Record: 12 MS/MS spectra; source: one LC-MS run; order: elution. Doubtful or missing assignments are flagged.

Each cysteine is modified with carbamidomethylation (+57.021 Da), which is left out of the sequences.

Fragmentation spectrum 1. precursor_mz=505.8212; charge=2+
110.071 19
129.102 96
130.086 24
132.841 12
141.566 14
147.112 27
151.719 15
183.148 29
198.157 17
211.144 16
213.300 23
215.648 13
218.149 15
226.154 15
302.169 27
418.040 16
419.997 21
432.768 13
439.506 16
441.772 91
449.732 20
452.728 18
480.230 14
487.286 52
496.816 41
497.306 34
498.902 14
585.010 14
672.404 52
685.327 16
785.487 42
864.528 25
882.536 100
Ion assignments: y1 +K = 147.112, y2 +A = 218.149, y5 +PAT = 487.286, y7 +GK = 672.404, y8 +I = 785.487, y9 +P = 882.536, y9++ = 441.772, b2 +KP = 226.154, b9 = 864.528, b9++ = 432.768, y1-H2O = 129.102, y1-NH3 = 130.086, y3-NH3 = 302.169, a2 = 198.157, prec-H2O++ = 496.816, prec-NH3++ = 497.306, PI-CO internal = 183.148, PI internal = 211.144
Best candidate: KPIGKPATAK, probability 99%
Chemical formula: C46H83N13O12
From protein: Dihydroxyacetone phosphate acyltransferase (Gnpat, P98192)

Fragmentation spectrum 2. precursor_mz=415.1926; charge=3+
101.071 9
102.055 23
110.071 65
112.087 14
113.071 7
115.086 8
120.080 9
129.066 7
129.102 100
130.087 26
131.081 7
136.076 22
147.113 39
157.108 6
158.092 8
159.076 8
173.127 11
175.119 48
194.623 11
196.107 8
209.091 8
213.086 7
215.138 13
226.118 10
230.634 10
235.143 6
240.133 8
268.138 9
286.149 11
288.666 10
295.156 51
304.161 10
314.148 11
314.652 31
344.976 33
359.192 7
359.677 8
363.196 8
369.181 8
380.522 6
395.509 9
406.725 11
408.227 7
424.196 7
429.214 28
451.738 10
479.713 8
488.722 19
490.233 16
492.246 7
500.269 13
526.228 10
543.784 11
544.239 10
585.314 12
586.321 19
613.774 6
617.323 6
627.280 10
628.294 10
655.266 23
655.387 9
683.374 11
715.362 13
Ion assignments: y1 +R = 175.119, y2 +E = 304.161, y3++ +R = 230.634, y4++ +E = 295.156, y5++ +E = 359.677, y6++ +E = 424.196, y7++ +E = 488.722, b2 +(pyro)-QR = 268.138, b4 +EE = 526.228, b5 +E = 655.266, y1-H2O = 157.108, y1-NH3 = 158.092, y2-H2O = 286.149, y7-H2O++ = 479.713, REEE internal = 544.239, immonium Q = 101.071, immonium E = 102.055, immonium R-NH3 = 112.087
Best candidate: (pyro)-QREEEERER, probability 99%
Chemical formula: C48H78N18O21
From protein: Golgi resident protein GCP60 (Acbd3, Q8BMP6)

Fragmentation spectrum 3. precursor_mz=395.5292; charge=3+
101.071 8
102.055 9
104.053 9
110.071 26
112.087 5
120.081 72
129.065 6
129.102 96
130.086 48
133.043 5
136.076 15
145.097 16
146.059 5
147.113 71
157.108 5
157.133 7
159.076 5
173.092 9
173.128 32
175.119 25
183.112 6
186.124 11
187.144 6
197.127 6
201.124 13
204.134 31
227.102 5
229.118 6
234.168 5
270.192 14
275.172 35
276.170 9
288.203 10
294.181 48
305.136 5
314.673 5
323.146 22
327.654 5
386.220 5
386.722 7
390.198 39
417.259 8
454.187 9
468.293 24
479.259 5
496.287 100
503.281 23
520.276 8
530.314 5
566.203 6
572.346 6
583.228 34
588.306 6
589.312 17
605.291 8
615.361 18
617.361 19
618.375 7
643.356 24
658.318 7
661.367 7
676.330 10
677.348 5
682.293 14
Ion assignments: y1 +K = 147.113, y2 +G = 204.134, y3 +A = 275.172, y4 +D = 390.198, y5 +L = 503.281, b3 +ANH = 323.146, b4 +M = 454.187, b5 +E = 583.228, b6 +V = 682.293, y1-H2O = 129.102, y1-NH3 = 130.086, y2-H2O = 186.124, b3-H2O = 305.136, b5-NH3 = 566.203, immonium E = 102.055, immonium M = 104.053, immonium H = 110.071
Best candidate: ANHMEVLDAGK, probability 99%
Chemical formula: C49H81N15O17S
From protein: Purine nucleoside phosphorylase (Pnp, P23492)

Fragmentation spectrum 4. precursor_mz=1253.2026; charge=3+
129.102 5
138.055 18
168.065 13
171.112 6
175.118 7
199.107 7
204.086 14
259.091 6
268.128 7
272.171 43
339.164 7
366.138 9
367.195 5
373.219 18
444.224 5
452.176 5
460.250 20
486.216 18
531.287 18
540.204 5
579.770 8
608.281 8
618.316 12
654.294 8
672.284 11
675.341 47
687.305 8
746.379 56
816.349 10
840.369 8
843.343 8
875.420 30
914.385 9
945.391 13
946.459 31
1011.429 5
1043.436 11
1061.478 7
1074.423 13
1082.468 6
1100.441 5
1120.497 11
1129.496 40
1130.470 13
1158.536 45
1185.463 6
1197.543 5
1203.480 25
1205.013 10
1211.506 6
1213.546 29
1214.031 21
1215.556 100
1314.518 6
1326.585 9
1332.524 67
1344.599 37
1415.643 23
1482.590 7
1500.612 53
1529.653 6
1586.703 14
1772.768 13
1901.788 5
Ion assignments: y1 +R = 175.118, y2 +P = 272.171, y3 +T = 373.219, y4 +S = 460.250, y5 +A = 531.287, y6 +S = 618.316, y7 +G = 675.341, y8 +A = 746.379, y9 +E = 875.420, y10 +A = 946.459, y11 +D = 1061.478, y12 +P = 1158.536, y12++ = 579.770, y13 +G = 1215.556, y13++ = 608.281, y14 +E = 1344.599, y15 +A = 1415.643, y17 +GN = 1586.703, y19 +GE = 1772.768, y20 +E = 1901.788, y24++ = 1129.496, y26++ +PA = 1213.546, b3 +KWE = 444.224, b5 +NE = 687.305, b6 +E = 816.349, b7 +E = 945.391, b8 +E = 1074.423, b9 +E = 1203.480, b10 +E = 1332.524, b12 +PA = 1500.612, y13-H2O = 1197.543, y14-H2O = 1326.585, y24-H2O++ = 1120.497, y26-NH3++ = 1205.013, b9-H2O = 1185.463, b10-H2O = 1314.518, b12-H2O = 1482.590, PT-CO internal = 171.112, PT internal = 199.107, EE internal = 259.091, PAPT internal = 367.195, PTSAE internal = 486.216
Best candidate: KWENEEEEEEPAPTSAEGEGNAEGPDAEAGSASTPR, probability 99%
Chemical formula: C153H229N43O68
From protein: Voltage-gated hydrogen channel 1 (Hvcn1, Q3U2S8)

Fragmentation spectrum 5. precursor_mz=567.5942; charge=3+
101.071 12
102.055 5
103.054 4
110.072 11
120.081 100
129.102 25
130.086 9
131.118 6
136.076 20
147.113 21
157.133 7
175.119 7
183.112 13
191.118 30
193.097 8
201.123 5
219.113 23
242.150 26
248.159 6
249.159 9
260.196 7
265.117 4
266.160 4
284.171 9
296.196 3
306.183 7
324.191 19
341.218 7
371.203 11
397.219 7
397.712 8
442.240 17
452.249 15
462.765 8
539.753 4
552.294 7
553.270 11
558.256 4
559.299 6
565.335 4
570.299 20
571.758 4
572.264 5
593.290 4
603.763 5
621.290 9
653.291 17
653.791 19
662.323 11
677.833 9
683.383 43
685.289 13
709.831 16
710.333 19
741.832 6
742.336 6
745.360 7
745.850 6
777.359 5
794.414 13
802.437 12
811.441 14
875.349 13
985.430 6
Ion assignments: y1 +K = 147.113, y2 +T = 248.159, y4 +YM(ox) = 558.256, y9++ = 603.763, y10++ +Y = 685.289, y11++ +I = 741.832, y12++ +A = 777.359, b2 +FA = 219.113, b9++ = 572.264, b10++ +Y = 653.791, y1-H2O = 129.102, y1-NH3 = 130.086, y9-CH4SO++ = 571.758, y10-CH4SO++ = 653.291, y11-CH4SO++ = 709.831, a2 = 191.118, immonium E = 102.055, immonium F = 120.081, immonium Y = 136.076, y11-CH4SO++ iso1 = 710.333, y11++ iso1 = 742.336
Best candidate: FAIYETM(ox)RDYM(ox)TK, probability 99%
Chemical formula: C75H113N17O24S2
From protein: Mitochondrial dicarboxylate carrier (Slc25a10, Q9QZD8)

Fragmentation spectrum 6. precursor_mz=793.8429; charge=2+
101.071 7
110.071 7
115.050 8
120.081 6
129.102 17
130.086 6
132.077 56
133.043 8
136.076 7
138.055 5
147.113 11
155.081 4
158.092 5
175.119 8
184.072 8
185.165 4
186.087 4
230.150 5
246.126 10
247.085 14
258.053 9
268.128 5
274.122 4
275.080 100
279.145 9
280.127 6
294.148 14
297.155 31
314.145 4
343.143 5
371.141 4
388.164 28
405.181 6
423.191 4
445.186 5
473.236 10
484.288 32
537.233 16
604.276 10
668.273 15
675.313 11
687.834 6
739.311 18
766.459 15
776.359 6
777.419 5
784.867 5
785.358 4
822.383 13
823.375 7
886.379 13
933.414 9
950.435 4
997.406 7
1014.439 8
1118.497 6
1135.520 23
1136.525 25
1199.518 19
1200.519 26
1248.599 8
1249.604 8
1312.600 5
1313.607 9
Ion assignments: y1 +K = 147.113, y2 +M(ox) = 294.148, y3 +E = 423.191, y4 +N = 537.233, y5 +M = 668.273, y6 +A = 739.311, y7 +F = 886.379, y8 +Q = 1014.439, y10 +GQ = 1199.518, y11 +I = 1312.600, b2 +NC = 275.080, b3 +I = 388.164, b4 +G = 445.186, y1-H2O = 129.102, y1-NH3 = 130.086, y2-CH4SO = 230.150, y3-H2O = 405.181, y4-CH4SO = 473.236, y5-CH4SO = 604.276, y6-CH4SO = 675.313, y7-CH4SO = 822.383, y8-CH4SO = 950.435, y8-NH3 = 997.406, y10-CH4SO = 1135.520, y11-CH4SO = 1248.599, b2-NH3 = 258.053, b3-NH3 = 371.141, a2 = 247.085, GQQ internal = 314.145, immonium Q = 101.071, immonium F = 120.081, immonium C(cam) = 133.043, y10-CH4SO iso1 = 1136.525, y10 iso1 = 1200.519, y11-CH4SO iso1 = 1249.604
Best candidate: NCIGQQFAMNEM(ox)K, probability 99%
Chemical formula: C64H103N19O22S3
From protein: Cytochrome P450 4B1 (Cyp4b1, Q64462)

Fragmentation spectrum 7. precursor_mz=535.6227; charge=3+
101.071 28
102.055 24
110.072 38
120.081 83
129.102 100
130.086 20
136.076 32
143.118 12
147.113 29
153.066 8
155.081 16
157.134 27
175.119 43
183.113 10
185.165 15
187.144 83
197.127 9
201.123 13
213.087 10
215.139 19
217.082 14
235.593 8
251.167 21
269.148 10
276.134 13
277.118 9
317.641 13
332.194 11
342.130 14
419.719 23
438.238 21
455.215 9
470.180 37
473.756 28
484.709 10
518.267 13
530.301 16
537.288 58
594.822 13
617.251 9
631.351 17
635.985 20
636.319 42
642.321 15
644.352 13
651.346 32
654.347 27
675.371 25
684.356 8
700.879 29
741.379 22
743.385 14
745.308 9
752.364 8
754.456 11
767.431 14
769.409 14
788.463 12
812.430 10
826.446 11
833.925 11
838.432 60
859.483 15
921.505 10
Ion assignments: y1 +R = 175.119, y4 +PQH = 537.288, y4++ = 269.148, y5 +F = 684.356, y6 +G = 741.379, y7 +P = 838.432, y7++ = 419.719, b6 = 654.347, b7 +L = 767.431, b9 +PG = 921.505, b4-NH3++ = 197.127, PDE internal = 342.130, PDEL internal = 455.215, immonium Q = 101.071, immonium E = 102.055, immonium H = 110.072, immonium F = 120.081
Best candidate: KLAPDELPGFPQHR, probability 90%
Chemical formula: C73H113N21O20
From protein: Spectrin alpha chain, erythrocytic 1 (Spta1, P08032)

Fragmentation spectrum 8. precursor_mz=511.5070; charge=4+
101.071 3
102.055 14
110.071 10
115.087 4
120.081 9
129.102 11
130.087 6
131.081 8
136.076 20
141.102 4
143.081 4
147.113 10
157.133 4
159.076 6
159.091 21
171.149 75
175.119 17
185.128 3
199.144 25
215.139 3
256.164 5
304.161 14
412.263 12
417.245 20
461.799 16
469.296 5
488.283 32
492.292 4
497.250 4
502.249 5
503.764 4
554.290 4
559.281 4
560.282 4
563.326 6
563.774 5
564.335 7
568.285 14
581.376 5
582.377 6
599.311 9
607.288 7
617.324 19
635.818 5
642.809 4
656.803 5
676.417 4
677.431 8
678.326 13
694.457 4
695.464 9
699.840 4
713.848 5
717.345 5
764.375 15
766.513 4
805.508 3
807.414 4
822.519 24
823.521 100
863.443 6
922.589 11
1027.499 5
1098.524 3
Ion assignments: y1 +R = 175.119, y2 +E = 304.161, y3 +L = 417.245, y4 +A = 488.283, y5 +E = 617.324, b2 +AA = 143.081, b11++ = 503.764, b12++ +E = 568.285, b14++ +YG = 678.326, b15++ +A = 713.848, y5-H2O = 599.311, b5-NH3 = 497.250, b12-H2O++ = 559.281, a2 = 115.087, immonium E = 102.055, immonium H = 110.071, immonium Y = 136.076, immonium W = 159.091
Best candidate: AAWGKIGGHGAEYGAEALER, probability 80% or AAWGKVGGHAAEYGAEALER, probability 10%
Further peaks fit a co-eluting peptide: VVGALLHALK, 2+, precursor 510.83. Ions: y1 = 147.113, b2 = 199.144, b3 = 256.164, y5 = 581.376, y6 = 694.457, y8 = 822.519

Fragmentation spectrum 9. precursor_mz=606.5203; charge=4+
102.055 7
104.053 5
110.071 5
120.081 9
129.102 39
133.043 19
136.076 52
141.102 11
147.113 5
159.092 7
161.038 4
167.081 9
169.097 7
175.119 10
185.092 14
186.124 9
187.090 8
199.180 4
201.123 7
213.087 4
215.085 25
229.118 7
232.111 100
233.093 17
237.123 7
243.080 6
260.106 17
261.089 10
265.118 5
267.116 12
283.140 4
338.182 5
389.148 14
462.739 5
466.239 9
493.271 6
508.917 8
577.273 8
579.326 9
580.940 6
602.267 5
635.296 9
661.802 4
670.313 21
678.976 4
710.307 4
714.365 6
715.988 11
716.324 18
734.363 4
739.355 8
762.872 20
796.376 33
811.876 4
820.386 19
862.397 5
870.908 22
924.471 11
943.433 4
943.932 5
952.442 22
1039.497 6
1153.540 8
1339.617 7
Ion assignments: y1 +R = 175.119, y2 +Y = 338.182, y3 +Q = 466.239, y4 +L = 579.326, y5 +C = 739.355, y6 +G = 796.376, y7 +K = 924.471, y7++ = 462.739, y8 +D = 1039.497, y9 +N = 1153.540, y9++ = 577.273, y10 +W = 1339.617, y10++ = 670.313, y11++ +K = 734.363, y12++ +G = 762.872, y12+++ = 508.917, y13++ +D = 820.386, y14++ +T = 870.908, y14+++ = 580.940, y15++ +Y = 952.442, y15+++ = 635.296, y16+++ +M = 678.976, b2 +CV = 260.106, b3 +E = 389.148, y10-NH3++ = 661.802, y13-NH3++ = 811.876, y14-NH3++ = 862.397, y15-H2O++ = 943.433, y15-NH3++ = 943.932, a1 = 133.043, a2 = 232.111, prec-NH3++++ = 602.267, GK internal = 186.124, VE-CO internal = 201.123, VE internal = 229.118, EM-CO internal = 233.093, YT-CO internal = 237.123, EM-H2O internal = 243.080, EM internal = 261.089, YT internal = 265.118, immonium E = 102.055, immonium M = 104.053, immonium Y = 136.076, immonium W = 159.092
Best candidate: CVEMYTDGKWNDKGCLQYR, probability 99%
Chemical formula: C103H155N29O33S3
From protein: Pulmonary surfactant-associated protein A (Sftpa1, P35242)

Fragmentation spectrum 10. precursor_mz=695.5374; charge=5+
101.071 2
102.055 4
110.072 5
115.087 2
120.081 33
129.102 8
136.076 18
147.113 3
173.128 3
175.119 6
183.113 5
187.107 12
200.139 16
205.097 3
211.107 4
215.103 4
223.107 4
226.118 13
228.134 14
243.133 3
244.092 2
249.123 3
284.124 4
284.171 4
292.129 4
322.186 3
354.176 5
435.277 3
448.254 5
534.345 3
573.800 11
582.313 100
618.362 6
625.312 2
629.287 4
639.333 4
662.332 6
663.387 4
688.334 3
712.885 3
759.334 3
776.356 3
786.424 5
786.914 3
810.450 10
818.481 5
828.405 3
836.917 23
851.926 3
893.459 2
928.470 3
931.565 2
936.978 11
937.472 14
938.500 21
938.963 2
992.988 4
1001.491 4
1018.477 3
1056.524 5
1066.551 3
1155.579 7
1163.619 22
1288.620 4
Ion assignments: y1 +K = 147.113, y2 +H = 284.171, y12++ = 712.885, y13++ +F = 786.424, y16++ +GNM = 937.472, y16+++ = 625.312, y17++ +Q = 1001.491, b2 +NI = 228.134, b6 = 629.287, b7 +F = 776.356, b9 +LE = 1018.477, y1-H2O = 129.102, y16-H2O++ = 928.470, y17-NH3++ = 992.988, b2-NH3 = 211.107, b7-NH3 = 759.334, a2 = 200.139, FGS internal = 292.129, immonium Q = 101.071, immonium E = 102.055, immonium H = 110.072, immonium F = 120.081, immonium Y = 136.076
Best candidate: NISANEFLEFGSYQGNMFGTKFETVHQIHK, probability 90%
Chemical formula: C157H229N41O47S
From protein: 55 kDa erythrocyte membrane protein (Mpp1, P70290)

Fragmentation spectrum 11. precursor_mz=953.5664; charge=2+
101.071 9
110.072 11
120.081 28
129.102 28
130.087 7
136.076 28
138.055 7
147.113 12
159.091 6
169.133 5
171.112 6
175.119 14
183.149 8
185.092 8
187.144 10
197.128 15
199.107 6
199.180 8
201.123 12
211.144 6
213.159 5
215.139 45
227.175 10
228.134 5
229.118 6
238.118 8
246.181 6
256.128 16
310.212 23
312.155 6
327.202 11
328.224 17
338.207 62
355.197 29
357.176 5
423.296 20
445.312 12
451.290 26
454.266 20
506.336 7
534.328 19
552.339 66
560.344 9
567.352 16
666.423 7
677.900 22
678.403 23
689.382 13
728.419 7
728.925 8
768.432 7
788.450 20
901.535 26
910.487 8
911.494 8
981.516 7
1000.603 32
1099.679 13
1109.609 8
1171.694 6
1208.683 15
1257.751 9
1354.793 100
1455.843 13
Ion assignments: y1 +K = 147.113, y2 +V = 246.181, y4 +AK = 445.312, y5 +D = 560.344, y6 +E = 689.382, y7 +V = 788.450, y8 +I = 901.535, y9 +V = 1000.603, y10 +V = 1099.679, y12 +SA = 1257.751, y13 +P = 1354.793, y13++ = 677.900, y14 +T = 1455.843, y14++ = 728.419, b3 +(pyro)-QLL = 338.207, b4 +L = 451.290, b5 +T = 552.339, y1-H2O = 129.102, y1-NH3 = 130.087, b5-H2O = 534.328, a2 = 197.128, a3 = 310.212, a4 = 423.296, AV internal = 171.112, PS internal = 185.092, LT-CO internal = 187.144, TP internal = 199.107, LL-CO internal = 199.180, VE-CO internal = 201.123, VI internal = 213.159, LT internal = 215.139, LL internal = 227.175, VE internal = 229.118, PSA-H2O internal = 238.118, PSA internal = 256.128, LLT internal = 328.224, PSAV internal = 355.197, TPSA internal = 357.176, PSAVV internal = 454.266, PSAVVI internal = 567.352, immonium Q = 101.071, y13++ iso1 = 678.403, y14++ iso1 = 728.925
Best candidate: (pyro)-QLLLTPSAVVIVEDAKVK, probability 99%
Chemical formula: C88H152N20O26
From protein: Unconventional myosin-Ic (Myo1c, Q9WTI7)

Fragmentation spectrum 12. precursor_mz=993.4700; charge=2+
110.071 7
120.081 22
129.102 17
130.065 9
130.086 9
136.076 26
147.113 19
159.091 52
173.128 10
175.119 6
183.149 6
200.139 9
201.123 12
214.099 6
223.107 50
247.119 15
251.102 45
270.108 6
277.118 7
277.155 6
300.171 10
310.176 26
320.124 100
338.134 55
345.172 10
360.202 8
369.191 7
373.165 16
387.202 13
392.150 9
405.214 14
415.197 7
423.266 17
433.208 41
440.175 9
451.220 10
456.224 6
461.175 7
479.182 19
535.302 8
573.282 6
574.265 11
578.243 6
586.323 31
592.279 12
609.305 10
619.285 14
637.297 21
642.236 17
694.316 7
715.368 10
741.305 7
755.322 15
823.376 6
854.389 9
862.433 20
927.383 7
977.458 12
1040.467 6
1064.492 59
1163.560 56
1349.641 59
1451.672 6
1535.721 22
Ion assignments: y1 +K = 147.113, y2 +Y = 310.176, y4 +YL = 586.323, y5 +E = 715.368, y6 +F = 862.433, y7 +D = 977.458, y8 +S = 1064.492, y9 +V = 1163.560, y10 +W = 1349.641, y11 +W = 1535.721, b2 +SY = 251.102, b3 +S = 338.134, b4 +L = 451.220, b5 +W = 637.297, b6 +W = 823.376, y1-H2O = 129.102, y1-NH3 = 130.086, y9-H2O++ = 573.282, b3-H2O = 320.124, b4-H2O = 433.208, b5-H2O = 619.285, a2 = 223.107, a5 = 609.305, SL-CO internal = 173.128, SL internal = 201.123, FE internal = 277.118, YL internal = 277.155, LW internal = 300.171, WW-CO internal = 345.172, SLW-H2O internal = 369.191, WW internal = 373.165, SLW internal = 387.202, immonium F = 120.081, immonium Y = 136.076, immonium W = 159.091
Best candidate: SYSLWWVSDFEYLYK, probability 99%
Chemical formula: C99H128N18O26
From protein: Dipeptidyl peptidase 4 (Dpp4, P28843)

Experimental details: Biological source: Mus musculus. Recorded for this sample: genotype: wild type; material: lung; extract: integral membrane fraction (carbonate-extracted); time: adult. Proteolysis was carried out with trypsin.